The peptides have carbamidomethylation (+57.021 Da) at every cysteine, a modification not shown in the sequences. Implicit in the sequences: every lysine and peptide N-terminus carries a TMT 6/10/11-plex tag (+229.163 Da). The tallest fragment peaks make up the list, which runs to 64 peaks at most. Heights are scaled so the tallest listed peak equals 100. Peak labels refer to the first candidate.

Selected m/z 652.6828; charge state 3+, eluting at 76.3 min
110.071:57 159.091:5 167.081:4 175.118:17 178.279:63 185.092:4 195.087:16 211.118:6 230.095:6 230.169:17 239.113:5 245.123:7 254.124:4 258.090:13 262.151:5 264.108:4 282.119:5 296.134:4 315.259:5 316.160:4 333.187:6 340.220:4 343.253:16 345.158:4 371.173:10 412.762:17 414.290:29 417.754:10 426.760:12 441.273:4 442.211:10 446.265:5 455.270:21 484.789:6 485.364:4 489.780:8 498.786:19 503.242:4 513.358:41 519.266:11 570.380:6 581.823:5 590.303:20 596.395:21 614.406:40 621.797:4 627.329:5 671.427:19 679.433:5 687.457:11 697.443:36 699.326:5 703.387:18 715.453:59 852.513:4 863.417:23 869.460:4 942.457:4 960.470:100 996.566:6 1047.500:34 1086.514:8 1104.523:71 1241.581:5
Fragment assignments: immonium H = 110.071, immonium W = 159.091, int. SP-H2O = 167.081, y1 = 175.118, int. SP = 185.092, int. HG = 195.087, int. TH-CO = 211.118, int. PC-CO = 230.095, tag ion = 230.169, int. TH = 239.113, y2-NH3 = 245.123, int. PC = 258.090, y2 = 262.151, int. HGS-H2O = 264.108, int. HGS = 282.119, int. THG = 296.134, a1 = 315.259, y3-NH3 = 316.160, y3 = 333.187, b1 = 343.253, int. CLA = 345.158, int. PCL = 371.173, b2 = 414.290, b6-H2O^2 = 417.754, b6^2 = 426.760, int. PCLA = 442.211, b7-H2O^2 = 446.265, b7^2 = 455.270, a3 = 485.364, b8-H2O^2 = 489.780, b8^2 = 498.786, b3 = 513.358, y4 = 519.266, y5 = 590.303, b4-H2O = 596.395, b4 = 614.406, b10^2 = 627.329, a5 = 687.457, b5-H2O = 697.443, int. PCLAWA = 699.326, y6 = 703.387, b5 = 715.453, b6 = 852.513, y7 = 863.417, y8-H2O = 942.457, y8 = 960.470, b8 = 996.566, y9 = 1047.500, y10-H2O = 1086.514, y10 = 1104.523, y11 = 1241.581
Ranked matches:
* LAVTTHGSPCLAWASR (prob. 0.99)
Modifications: only the fixed ones; Calculated mass: 1955.0250 Da; Error: +0.8 ppm; Backbone bonds with an ion: 15 of 15; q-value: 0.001; Observed mass: 1955.027 Da; Residues the ladder does not order: none

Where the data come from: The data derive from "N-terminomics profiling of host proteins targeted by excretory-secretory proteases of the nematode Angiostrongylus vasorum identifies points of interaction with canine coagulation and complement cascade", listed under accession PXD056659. The study's record names Canis lupus familiaris and Angiostrongylus vasorum. Sample conditions: material: plasma (citrate); health: healthy; tmt channels: Angiostrongylus vasorum ESP-treated and PBS control, 5 dogs each; extract: post-polymer N-terminal peptides (TAILS). The digestion used trypsin. The peptide ions were fragmented by HCD; the mass spectrometer was Orbitrap Fusion Lumos.